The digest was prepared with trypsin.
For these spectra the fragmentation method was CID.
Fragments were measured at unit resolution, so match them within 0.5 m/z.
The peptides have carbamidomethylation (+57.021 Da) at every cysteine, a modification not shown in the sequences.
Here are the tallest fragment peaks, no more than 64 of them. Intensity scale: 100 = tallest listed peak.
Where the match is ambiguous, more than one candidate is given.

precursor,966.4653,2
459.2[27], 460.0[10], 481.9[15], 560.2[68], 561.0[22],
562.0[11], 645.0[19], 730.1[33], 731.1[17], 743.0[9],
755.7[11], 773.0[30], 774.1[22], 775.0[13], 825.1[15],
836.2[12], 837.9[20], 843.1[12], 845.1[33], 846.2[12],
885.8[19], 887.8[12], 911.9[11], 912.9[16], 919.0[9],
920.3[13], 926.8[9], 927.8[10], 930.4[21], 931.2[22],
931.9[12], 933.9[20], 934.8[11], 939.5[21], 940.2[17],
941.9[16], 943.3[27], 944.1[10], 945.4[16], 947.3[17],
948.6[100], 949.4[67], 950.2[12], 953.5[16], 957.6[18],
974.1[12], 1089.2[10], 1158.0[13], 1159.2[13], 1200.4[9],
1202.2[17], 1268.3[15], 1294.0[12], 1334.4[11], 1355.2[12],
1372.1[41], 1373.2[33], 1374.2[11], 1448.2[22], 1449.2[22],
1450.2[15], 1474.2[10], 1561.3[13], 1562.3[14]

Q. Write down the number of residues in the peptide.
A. 18 residues in total.

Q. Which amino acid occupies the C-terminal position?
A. Arginine (R)

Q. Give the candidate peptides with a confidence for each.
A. GTVIIDDEDEDGITGNLR
Probability: 99%

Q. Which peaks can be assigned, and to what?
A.
- 459.2: y4
- 460.0: y4 isotope
- 560.2: y5
- 561.0: y5 isotope
- 730.1: y7
- 731.1: y7 isotope
- 825.1: b8-H2O
- 843.1: b8
- 845.1: y8
- 846.2: y8 isotope
- 940.2: b9-H2O
- 974.1: y9
- 1089.2: y10
- 1202.2: b11
- 1372.1: b13
- 1373.2: b13 isotope
- 1448.2: y13
- 1449.2: y13 isotope
- 1561.3: y14
- 1562.3: y14 isotope